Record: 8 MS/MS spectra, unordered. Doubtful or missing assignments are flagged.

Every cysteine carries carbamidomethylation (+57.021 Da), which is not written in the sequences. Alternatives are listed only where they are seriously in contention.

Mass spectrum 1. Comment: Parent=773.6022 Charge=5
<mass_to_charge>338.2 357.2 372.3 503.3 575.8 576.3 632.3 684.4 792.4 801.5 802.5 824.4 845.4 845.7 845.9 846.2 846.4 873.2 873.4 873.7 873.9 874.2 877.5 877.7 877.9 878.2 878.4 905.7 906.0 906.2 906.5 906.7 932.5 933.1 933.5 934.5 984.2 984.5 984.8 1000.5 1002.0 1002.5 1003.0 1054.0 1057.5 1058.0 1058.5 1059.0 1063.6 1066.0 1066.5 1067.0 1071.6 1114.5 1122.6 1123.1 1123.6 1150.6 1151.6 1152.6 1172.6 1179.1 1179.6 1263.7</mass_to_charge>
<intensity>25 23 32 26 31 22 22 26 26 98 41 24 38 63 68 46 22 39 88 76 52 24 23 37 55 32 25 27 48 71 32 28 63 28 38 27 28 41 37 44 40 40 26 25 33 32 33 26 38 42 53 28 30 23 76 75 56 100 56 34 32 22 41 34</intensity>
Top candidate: no reliable match
Neutral mass: 3862.975 Da

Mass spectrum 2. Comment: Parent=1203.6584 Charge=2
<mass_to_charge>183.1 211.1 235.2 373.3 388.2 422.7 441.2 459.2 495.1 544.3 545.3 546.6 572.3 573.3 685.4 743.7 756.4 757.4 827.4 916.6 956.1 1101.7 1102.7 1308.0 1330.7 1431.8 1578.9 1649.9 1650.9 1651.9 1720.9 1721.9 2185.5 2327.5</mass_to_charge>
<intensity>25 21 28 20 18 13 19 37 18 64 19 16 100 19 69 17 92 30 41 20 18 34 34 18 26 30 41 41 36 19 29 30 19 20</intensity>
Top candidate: no peptide assigned
Neutral mass: 2405.302 Da

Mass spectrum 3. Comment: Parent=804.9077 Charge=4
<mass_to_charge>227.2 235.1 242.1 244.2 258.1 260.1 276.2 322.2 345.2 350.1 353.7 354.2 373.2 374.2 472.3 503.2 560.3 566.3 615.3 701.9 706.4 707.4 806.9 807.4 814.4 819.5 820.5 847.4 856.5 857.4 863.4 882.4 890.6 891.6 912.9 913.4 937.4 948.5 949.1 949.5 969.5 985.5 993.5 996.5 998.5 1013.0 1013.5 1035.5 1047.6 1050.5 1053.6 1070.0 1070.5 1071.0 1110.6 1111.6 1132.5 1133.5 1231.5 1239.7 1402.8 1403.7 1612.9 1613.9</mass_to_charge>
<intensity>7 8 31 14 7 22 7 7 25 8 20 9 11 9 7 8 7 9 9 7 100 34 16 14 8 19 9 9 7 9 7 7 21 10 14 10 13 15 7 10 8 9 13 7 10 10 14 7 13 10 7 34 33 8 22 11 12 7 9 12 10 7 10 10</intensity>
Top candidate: none found
Neutral mass: 3215.602 Da

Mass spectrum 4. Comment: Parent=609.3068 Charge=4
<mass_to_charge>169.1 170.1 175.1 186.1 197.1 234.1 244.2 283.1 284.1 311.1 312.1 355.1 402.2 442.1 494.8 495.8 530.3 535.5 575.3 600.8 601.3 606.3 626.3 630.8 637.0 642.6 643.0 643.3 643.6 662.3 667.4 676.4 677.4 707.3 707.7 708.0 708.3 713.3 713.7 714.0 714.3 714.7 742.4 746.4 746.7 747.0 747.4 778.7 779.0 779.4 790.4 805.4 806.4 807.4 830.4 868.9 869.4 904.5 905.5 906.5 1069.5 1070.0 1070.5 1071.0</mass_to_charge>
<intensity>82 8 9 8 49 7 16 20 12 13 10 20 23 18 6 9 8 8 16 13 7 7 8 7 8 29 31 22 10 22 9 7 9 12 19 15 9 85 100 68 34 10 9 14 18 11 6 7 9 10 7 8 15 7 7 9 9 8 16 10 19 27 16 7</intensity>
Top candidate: none found
Neutral mass: 2433.198 Da

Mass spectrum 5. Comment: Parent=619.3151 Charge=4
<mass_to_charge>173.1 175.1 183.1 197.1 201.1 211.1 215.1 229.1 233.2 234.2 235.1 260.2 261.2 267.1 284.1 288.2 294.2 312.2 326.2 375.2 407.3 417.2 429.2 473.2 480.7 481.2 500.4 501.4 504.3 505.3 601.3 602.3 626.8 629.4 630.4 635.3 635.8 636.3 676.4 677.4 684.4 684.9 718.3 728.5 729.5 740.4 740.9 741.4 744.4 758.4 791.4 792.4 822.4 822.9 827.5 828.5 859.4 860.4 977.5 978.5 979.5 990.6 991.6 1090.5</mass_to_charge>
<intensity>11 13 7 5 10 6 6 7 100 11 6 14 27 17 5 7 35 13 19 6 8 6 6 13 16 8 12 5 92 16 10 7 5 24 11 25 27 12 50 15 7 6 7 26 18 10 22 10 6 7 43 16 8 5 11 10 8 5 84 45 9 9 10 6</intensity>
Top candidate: unassigned
Neutral mass: 2473.231 Da

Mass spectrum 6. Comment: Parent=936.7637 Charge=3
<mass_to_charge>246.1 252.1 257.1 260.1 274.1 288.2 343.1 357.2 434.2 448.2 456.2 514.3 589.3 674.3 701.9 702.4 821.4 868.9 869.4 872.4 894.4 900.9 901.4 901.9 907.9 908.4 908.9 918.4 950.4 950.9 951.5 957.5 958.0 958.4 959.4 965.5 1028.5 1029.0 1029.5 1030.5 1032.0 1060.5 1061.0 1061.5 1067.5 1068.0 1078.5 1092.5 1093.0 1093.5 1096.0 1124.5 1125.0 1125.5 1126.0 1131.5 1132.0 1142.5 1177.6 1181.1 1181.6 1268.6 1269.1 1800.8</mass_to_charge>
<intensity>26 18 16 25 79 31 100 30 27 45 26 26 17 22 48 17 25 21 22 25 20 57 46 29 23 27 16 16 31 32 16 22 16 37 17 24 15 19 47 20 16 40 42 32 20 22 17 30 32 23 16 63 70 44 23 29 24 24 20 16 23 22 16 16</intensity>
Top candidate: unidentified
Neutral mass: 2807.269 Da

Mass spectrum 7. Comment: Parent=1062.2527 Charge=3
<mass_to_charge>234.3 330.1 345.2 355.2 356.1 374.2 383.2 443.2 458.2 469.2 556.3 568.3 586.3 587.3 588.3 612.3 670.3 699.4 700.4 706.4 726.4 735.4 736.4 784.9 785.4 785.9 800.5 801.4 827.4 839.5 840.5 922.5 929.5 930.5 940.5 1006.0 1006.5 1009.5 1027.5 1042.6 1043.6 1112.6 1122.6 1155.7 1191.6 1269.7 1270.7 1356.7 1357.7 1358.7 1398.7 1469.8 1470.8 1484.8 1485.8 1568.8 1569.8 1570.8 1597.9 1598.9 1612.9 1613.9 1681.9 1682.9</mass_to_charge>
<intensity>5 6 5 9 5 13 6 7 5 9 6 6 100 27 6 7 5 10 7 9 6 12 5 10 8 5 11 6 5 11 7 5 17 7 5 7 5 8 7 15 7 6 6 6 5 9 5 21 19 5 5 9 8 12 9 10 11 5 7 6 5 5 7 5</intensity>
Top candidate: no confident match
Neutral mass: 3183.736 Da

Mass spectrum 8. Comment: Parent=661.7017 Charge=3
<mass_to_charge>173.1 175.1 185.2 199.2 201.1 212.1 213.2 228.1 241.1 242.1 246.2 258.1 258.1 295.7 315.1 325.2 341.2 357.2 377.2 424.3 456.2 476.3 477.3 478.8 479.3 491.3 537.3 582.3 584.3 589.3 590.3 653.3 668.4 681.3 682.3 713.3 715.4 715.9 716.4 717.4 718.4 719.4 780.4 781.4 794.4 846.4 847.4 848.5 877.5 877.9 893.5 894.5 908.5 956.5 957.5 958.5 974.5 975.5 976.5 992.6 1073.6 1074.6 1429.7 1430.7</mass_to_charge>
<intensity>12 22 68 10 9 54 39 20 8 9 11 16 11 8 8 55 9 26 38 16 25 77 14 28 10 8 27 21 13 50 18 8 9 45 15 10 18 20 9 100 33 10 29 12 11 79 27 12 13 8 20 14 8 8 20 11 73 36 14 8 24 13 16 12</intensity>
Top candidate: VIGIAGAVKVEEVT[+79.9663]ILYK isolated at M+1
Posterior probability: 0.80
Alternatives: QQANQQTLPKEIKVTEK [0.10]
Neutral mass: 1982.083 Da (M+1 peak)
Fragment assignments for the leading candidate: [(717.4, "y5"), (185.2, "a2"), (212.1, "y3(2+)"), (681.3, "b8"), (718.4, "y5 13C"), (780.4, "b15(2+)"), (582.3, "b7"), (424.3, "y7-98(2+)"), (682.3, "b8 13C"), (584.3, "b12(2+)"), (242.1, "a3"), (908.5, "b10")]

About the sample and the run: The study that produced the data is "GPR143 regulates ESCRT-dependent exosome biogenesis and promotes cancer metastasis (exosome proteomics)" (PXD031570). Sample organism: Homo sapiens. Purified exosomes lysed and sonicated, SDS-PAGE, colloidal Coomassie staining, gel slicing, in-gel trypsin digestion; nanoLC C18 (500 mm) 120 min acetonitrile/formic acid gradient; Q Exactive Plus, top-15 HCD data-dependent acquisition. Fragment masses are of low resolution, good to about 0.5 m/z.